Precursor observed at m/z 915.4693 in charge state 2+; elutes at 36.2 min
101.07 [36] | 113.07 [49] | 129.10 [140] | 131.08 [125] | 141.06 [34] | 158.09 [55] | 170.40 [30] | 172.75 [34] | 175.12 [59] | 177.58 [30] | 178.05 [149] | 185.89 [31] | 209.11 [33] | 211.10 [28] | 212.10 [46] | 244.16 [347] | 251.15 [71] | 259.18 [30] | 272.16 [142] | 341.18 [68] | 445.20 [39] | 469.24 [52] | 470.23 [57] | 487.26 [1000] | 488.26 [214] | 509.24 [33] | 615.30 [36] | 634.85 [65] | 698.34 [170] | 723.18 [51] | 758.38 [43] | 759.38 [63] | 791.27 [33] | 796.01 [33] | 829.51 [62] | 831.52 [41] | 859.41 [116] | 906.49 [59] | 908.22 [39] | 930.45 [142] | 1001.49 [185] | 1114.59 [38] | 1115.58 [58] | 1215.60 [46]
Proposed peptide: (cam)-TLSQQTLAATGVDPNTR (confidence 70%) / another sequence or form (confidence 30%)
Labelled peaks:
m/z 175.12: y1
m/z 758.38: y7
m/z 859.41: y8
m/z 930.45: y9
m/z 1001.49: y10
m/z 1114.59: y11
m/z 272.16: b2
m/z 487.26: b4
m/z 615.30: b5
m/z 158.09: y1-NH3
m/z 470.23: y4-NH3
m/z 341.18: b3-H2O
m/z 469.24: b4-H2O
m/z 698.34: b6-H2O
m/z 131.08: a1
m/z 244.16: a2
m/z 212.10: internal-PN
m/z 445.20: internal-SQQT
m/z 101.07: imm(Q)

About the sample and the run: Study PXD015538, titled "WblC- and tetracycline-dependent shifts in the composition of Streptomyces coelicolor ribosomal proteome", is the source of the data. In terms of species, the sample is from Streptomyces coelicolor A3(2). Experimental condition: strain: A3(2); material: 70S ribosome fraction; genotype: wblC deletion mutant; treatment: tetracycline; dose: 0.25 µg/ml; time: 2 h. Proteolytic enzyme: trypsin. Instrument: Q Exactive; fragmentation: HCD.